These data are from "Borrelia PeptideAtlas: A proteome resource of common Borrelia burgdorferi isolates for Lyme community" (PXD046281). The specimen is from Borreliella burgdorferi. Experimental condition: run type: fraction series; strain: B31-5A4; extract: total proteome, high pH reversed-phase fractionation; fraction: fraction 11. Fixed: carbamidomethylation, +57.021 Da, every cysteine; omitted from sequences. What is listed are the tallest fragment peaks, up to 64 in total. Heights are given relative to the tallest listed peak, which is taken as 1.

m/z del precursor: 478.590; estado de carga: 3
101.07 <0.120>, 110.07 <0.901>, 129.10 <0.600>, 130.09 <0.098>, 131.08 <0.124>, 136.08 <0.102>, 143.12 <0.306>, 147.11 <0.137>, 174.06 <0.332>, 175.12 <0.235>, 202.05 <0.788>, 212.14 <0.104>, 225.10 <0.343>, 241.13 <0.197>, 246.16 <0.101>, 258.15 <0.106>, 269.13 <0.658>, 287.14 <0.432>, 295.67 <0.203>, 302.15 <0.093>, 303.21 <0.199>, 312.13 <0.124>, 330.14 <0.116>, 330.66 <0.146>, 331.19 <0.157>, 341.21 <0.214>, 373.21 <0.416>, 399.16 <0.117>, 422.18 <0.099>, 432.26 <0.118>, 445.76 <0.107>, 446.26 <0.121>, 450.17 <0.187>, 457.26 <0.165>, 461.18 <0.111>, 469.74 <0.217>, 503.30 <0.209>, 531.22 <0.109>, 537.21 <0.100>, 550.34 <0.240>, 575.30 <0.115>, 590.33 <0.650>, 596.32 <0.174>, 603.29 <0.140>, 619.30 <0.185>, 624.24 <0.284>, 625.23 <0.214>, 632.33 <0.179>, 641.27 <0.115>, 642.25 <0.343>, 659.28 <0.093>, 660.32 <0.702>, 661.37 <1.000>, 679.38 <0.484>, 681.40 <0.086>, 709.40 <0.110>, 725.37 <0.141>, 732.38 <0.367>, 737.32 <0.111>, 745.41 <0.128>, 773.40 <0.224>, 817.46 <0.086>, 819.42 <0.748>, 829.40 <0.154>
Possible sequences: {"[Acetyl]-N[Deamidated]FEIIIQTEKR": "probable, 90%"}
Theoretical neutral mass: 1432.7562 Da
Share of listed intensity explained: 11%
Cleavages seen: 4 of 10
Neutral mass: 1432.748 Da
Ion assignments:
175.12	y1+
303.21	y2+
432.26	y3+
661.37	y5+
331.19	y5++
101.07	immonium Q